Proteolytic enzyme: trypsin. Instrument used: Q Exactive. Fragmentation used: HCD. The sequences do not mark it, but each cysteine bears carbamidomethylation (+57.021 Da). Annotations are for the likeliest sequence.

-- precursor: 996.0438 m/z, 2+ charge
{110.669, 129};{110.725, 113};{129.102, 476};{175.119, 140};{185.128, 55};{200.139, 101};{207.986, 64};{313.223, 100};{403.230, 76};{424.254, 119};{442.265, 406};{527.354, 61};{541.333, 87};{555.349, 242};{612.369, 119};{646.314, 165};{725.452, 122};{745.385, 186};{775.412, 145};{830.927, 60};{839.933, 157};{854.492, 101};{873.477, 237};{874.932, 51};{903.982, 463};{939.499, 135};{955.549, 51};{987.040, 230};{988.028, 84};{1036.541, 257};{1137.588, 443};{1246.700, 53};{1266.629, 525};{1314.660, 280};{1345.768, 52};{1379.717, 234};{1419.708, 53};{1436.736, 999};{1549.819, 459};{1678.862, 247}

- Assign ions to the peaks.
  y1 (175.119); y3 (403.230); y5 (646.314); y6 (745.385); y7 (873.477); y8 (1036.541); y9 (1137.588); y10 (1266.629); y11 (1379.717); y12 (1436.736); y13 (1549.819); y13^2 (775.412); y14 (1678.862); y14^2 (839.933); y15^2 (903.982); y16^2 (939.499); b2 (185.128); b3 (313.223); b4 (442.265); b5 (555.349); b6 (612.369); b7 (725.452); b8 (854.492); b9 (955.549); b11 (1246.700); b12 (1345.768); y12-NH3 (1419.708); y14-H2O^2 (830.927); b4-H2O (424.254); a5 (527.354); parent-H2O^2 (987.040); internal-AK (200.139)

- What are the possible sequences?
  - LAKELGLETYKVNEVER | firm

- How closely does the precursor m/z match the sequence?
  The calculated value is m/z 996.0440, and the resulting error is -0.2 ppm.

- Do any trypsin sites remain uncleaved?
  2; cleavage was missed after K3 and K11.

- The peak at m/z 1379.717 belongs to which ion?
  Peak at m/z 1379.717, assigned y11: the last 11 residues (LETYKVNEVER), charge 1+.

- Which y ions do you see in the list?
  y1, y3, y5, y6, y7, y8, y9, y10, y11, y12, y13, y14, y15 and y16.